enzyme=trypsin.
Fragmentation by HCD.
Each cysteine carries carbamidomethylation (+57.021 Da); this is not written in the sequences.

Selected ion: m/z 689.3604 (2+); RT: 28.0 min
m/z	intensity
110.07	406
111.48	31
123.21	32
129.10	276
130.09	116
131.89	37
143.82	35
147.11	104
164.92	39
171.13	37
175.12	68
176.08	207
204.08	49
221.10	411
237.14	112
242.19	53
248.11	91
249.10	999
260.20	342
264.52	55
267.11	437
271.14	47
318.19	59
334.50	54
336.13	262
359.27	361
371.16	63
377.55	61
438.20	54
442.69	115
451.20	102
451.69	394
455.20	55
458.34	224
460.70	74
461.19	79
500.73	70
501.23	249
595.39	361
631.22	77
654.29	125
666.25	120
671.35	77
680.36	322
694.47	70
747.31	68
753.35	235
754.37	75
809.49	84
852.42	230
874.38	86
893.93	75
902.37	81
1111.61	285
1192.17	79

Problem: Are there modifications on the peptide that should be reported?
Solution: Yes, the peptide has deamidation on Q1.

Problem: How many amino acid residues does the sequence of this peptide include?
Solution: Peptide length = 12 residues.

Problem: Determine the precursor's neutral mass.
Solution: Result 1376.706 Da; calc: (m/z − 1.00728) × 2.

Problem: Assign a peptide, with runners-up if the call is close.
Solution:
1. Q(deam)HSSQDVHVVLK - confident

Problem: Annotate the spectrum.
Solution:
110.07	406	Imm-H
111.48	31	?
123.21	32	?
129.10	276	y(1)-H2O
130.09	116	y(1)-NH3
131.89	37	?
143.82	35	?
147.11	104	y(1)
164.92	39	?
171.13	37	?
175.12	68	?
176.08	207	?
204.08	49	?
221.10	411	?
237.14	112	internal-VH
242.19	53	y(2)-H2O
248.11	91	?
249.10	999	b(2)-H2O
260.20	342	y(2)
264.52	55	?
267.11	437	b(2)
271.14	47	?
318.19	59	?
334.50	54	?
336.13	262	b(3)-H2O
359.27	361	y(3)
371.16	63	?
377.55	61	?
438.20	54	?
442.69	115	?
451.20	102	?
451.69	394	b(8)-H2O^2
455.20	55	?
458.34	224	y(4)
460.70	74	b(8)^2
461.19	79	?
500.73	70	?
501.23	249	b(9)-H2O^2
595.39	361	y(5)
631.22	77	?
654.29	125	?
666.25	120	b(6)-H2O
671.35	77	?
680.36	322	precursor-H2O^2
694.47	70	y(6)
747.31	68	?
753.35	235	?
754.37	75	?
809.49	84	y(7)
852.42	230	?
874.38	86	?
893.93	75	?
902.37	81	b(8)-H2O
1111.61	285	y(10)
1192.17	79	?

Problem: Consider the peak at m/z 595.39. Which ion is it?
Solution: The ion observed at m/z 595.39 is y(5). It represents the last 5 residues (HVVLK), charge 1+.